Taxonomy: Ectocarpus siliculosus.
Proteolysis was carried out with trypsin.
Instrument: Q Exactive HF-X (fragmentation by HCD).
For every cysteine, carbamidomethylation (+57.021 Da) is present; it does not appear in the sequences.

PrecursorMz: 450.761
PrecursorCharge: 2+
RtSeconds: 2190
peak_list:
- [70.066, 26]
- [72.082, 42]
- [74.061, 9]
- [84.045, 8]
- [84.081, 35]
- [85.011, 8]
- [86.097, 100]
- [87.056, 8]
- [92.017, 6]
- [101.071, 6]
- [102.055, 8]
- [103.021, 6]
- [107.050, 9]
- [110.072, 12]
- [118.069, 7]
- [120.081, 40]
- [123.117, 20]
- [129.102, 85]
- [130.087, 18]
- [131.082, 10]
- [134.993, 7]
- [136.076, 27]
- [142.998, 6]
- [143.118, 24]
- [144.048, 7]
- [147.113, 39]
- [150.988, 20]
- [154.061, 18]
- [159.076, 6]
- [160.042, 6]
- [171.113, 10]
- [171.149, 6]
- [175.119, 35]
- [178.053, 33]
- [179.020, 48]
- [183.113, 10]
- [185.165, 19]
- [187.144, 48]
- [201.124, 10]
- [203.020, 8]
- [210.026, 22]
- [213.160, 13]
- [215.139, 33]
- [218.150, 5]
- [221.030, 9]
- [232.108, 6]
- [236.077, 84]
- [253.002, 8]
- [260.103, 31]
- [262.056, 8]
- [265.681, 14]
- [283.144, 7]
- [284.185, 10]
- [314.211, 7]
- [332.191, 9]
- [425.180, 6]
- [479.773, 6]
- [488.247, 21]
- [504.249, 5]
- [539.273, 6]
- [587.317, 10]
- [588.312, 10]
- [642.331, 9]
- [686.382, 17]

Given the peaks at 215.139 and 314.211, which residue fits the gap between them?
The separation is 99.072, consistent with valine (V) at residue mass 99.068.

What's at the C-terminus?
Arginine, symbol R.

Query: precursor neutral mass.
Mass (neutral) 899.507 Da, computed as (m/z − 1.00728) × 2.

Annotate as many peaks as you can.
y1 = 175.119, y4 = 488.247, y5 = 587.317, y6 = 686.382, b2 = 215.139, b3 = 314.211, a1 = 74.061, a2 = 187.144, immonium P = 70.066, immonium V = 72.082, immonium E-H2O = 84.045, immonium L/I = 86.097, immonium E = 102.055

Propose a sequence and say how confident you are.
TLVVPSER (prob. 95%)

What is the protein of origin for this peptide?
Endonuclease (Esi_0020_0074, D8LHV3), residues 143 to 150.

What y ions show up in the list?
y1, y4, y5 and y6.